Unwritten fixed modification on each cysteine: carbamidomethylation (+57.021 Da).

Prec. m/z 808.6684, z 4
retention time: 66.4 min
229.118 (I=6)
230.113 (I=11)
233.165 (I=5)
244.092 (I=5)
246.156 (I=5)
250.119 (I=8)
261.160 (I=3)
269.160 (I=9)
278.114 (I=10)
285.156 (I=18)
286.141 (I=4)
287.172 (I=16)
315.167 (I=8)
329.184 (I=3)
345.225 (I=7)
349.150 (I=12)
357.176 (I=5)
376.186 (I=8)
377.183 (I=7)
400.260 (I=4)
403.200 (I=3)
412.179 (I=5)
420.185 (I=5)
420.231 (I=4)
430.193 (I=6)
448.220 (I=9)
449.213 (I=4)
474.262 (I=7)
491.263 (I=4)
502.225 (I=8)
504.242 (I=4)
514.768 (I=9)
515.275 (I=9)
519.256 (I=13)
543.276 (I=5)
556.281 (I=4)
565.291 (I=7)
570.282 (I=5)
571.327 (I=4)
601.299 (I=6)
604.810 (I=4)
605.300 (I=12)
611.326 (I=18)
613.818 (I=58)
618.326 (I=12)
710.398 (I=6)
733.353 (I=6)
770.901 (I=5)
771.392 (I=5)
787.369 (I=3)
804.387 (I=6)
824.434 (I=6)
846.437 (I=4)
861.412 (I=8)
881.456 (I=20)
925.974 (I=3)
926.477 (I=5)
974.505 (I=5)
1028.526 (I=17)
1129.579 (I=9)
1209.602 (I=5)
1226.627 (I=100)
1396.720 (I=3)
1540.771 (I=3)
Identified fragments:
229.118  internal LD
230.113  internal TQ
233.165  internal FL-CO
244.092  internal DAG
246.156  y2
250.119  internal NY-CO
261.160  internal FL
278.114  internal NY
285.156  b3
286.141  internal AVD
315.167  internal IGSG
345.225  y3
349.150  internal NYA
357.176  internal AVDA
376.186  internal FLD
377.183  internal VNY
403.200  internal PTFG
420.185  internal TFGN
448.220  b4
474.262  y4
491.263  a5
502.225  b5-NH3
504.242  internal QFLD
514.768  y9^2+
519.256  b5
556.281  y10-H2O^2+
565.291  y10^2+
601.299  b6-NH3
604.810  y11-H2O^2+
605.300  y11-NH3^2+
611.326  y5
613.818  y11^2+
618.326  b6
710.398  y6
733.353  b7
770.901  y15^2+
787.369  b8-NH3
804.387  b8
824.434  y7
861.412  b9
881.456  y8
974.505  b10
1028.526  y9
1129.579  y10
1209.602  y11-NH3
1226.627  y11
1396.720  y13
Putative peptide: AVNYAVDAGITQFLDIGSGIPTFGNVHEVAR
P(correct): 99%
PTMs: none
Error: +2.6 ppm
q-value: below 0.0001
Residues whose order the peaks leave open: A1-N3, T11-I16, G17-S18, G19-I20, A30-R31

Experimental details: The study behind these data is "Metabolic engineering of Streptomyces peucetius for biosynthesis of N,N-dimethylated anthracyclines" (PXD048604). Sample: Streptomyces peucetius subsp. caesius. The proteins were cleaved with trypsin. Which instrument and fragmentation? Q Exactive HF and HCD.